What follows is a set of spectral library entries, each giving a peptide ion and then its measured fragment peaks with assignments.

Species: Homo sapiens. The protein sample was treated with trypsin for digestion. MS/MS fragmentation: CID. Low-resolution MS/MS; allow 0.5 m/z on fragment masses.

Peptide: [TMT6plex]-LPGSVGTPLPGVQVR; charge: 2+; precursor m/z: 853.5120
315.3  8 a(1)
343.3  19 b(1)
376.4  8
481.4  4
584.5  5 b(4)
655.4  18 y(6)
673.6  7
682.5  10 y(14)(2+)
683.4  5 b(5)
691.4  5
739.5  11
740.5  4
749.5  12
750.4  12
756.2  4
760.7  4
785.1  4
790.0  5
794.0  6
801.3  5
804.6  4
806.7  7
810.6  5
812.4  5
814.6  5
818.4  11
819.3  4
822.1  5
823.2  6
830.2  4
831.4  9
832.3  8
835.6  12
836.5  16
837.5  9
838.6  9
839.9  4
841.4  14 b(7)
842.4  9 b(7) M+1
844.3  9 precursor-H2O(2+)
845.1  10
865.5  24 y(8)
866.6  6 y(8) M+1
924.1  7
944.5  5
966.7  5 y(9)
972.5  4
984.7  8
1014.7  4
1022.8  4
1023.7  17 y(10)
1024.6  5 y(10) M+1
1051.7  9 b(9)
1052.7  4 b(9) M+1
1122.9  7
1329.8  9
1330.9  4
1363.8  100 y(14)
1364.8  37 y(14) M+1
1365.7  6
1532.0  4 b(14)
1547.9  4
1549.0  6
1550.0  5
Reliability: 0.99

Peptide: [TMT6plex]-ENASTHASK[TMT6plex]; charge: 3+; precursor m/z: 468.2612
209.2  6
230.3  5
327.4  12 y(4)-H2O(2+)
335.8  3
336.5  39 y(4)(2+)
357.9  5
359.3  2
376.4  17 y(1)
377.5  4 y(1) M+1
386.9  5
399.4  7
403.4  6
404.2  4
412.4  11
413.4  18
417.4  3
421.3  38
421.9  17
426.5  56
434.6  3
435.5  79 b(6)(2+)
441.9  11
442.9  4
445.3  5
446.8  5
447.6  11
448.5  5
450.6  9
452.6  5
453.7  6
456.6  38
462.4  45 precursor-H2O(3+)
463.4  75 y(2)
464.4  8 y(2) M+1
470.9  2
473.4  2 b(2)
505.5  4
514.5  11 b(8)(2+)
516.4  7
517.4  3
523.0  5
533.7  7
534.4  100 y(3)
535.3  29 y(3) M+1
536.3  4
544.3  9 b(3)
587.4  3
613.4  5
614.5  5
615.5  4
623.2  13
624.1  13
625.0  5
631.3  15 b(4)
632.3  6 b(4) M+1
671.4  6 y(4)
688.4  6
704.4  3
714.4  26 b(5)-H2O
715.3  11 b(5)-H2O M+1
731.5  4
732.4  63 b(5)
733.3  25 b(5) M+1
734.4  4
Reliability: 0.99

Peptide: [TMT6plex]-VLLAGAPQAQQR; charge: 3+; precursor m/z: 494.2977
175.2  5 y(1)
230.2  10
243.4  7
261.9  6
301.3  6 a(1)
329.4  10 b(1)
338.2  8
342.5  11
355.8  6
364.4  100 y(6)(2+)
365.2  9
375.3  6
376.4  14
377.8  50 b(6)(2+)
388.3  8
415.2  11
416.3  5
423.9  25
424.9  8
429.3  12
458.5  6
459.4  18
462.3  6
468.8  9
472.5  8
473.3  9
474.2  6
476.4  11
477.4  21
478.3  6
479.8  5
481.5  5
482.9  16
484.0  10
485.4  44
486.4  25
488.6  22 precursor-H2O(3+)
489.4  6
502.3  6 y(4)
505.4  12
516.5  5
526.0  13 b(9)(2+)
530.4  15
560.3  12
562.5  5
601.6  6
626.5  7 b(4)
634.4  5
636.3  11
637.5  8
654.2  8 b(11)(2+)
655.1  6
662.8  8
663.5  13
664.5  9
683.5  27 b(5)
684.4  11 b(5) M+1
726.2  15
727.3  65 y(6)
728.4  18 y(6) M+1
729.5  6
745.0  15
754.5  56 b(6)
755.5  25 b(6) M+1
Reliability: 0.95

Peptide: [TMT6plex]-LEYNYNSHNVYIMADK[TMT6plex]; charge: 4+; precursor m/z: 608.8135
281.9  4 y(3)(2+)
318.2  1
338.3  1
347.3  10 y(4)(2+)
376.3  11 y(1)
377.3  2 y(1) M+1
403.9  3 y(5)(2+)
473.4  1
490.3  2
491.4  42 y(2)
492.3  12 y(2) M+1
493.4  2
543.2  9
544.2  3
561.7  2
562.4  27 y(3)
563.3  10 y(3) M+1
564.3  2
580.5  6
581.1  18
582.2  1
591.3  1
600.1  1
624.3  12
624.9  33
648.4  54
649.6  1
686.7  3
693.4  8 y(4)
694.4  3 y(4) M+1
732.6  13 b(10)(2+)
733.4  3
734.2  1
814.1  44 b(11)(2+)
815.0  13
856.7  1
870.7  100 b(12)(2+)
871.5  37
872.4  3
936.2  39 b(13)(2+)
937.1  17
937.9  1
972.2  1
Reliability: 0.99

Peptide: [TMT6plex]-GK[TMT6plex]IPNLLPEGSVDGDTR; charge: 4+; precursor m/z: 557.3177
276.2  7 y(2)
361.4  9
367.4  2
376.4  8
399.0  16
407.2  2
424.6  9
448.4  4
482.2  8
485.0  9 b(5)(2+)
489.2  9
490.2  2
493.8  3
507.9  15 y(10)-H2O(2+)
513.1  4
516.9  72 y(10)(2+)
517.9  6
521.6  2
522.5  4
527.3  2
533.1  11
537.0  3
538.1  2
539.2  8
540.1  7
541.5  28 b(6)(2+)
542.3  8
544.4  4
545.3  3
546.1  5
548.4  15
549.5  43
550.6  4
563.3  13 y(5)
564.3  3 y(5) M+1
570.4  3
593.8  4
595.4  3
598.0  100 b(7)(2+)
599.2  14
607.3  2
619.5  6
639.4  5
645.0  6
646.6  3
676.8  5
677.5  2
689.4  2
707.4  4
711.2  5
740.0  3
750.5  13
751.4  4
757.2  3
774.2  12 b(11)-H2O(2+)
775.2  3
783.1  11 b(11)(2+) or y(15)-H2O(2+)
784.1  2
820.4  6
821.5  3
948.6  9
1014.6  3
1032.4  10 y(10)
1033.5  6 y(10) M+1
Reliability: 0.99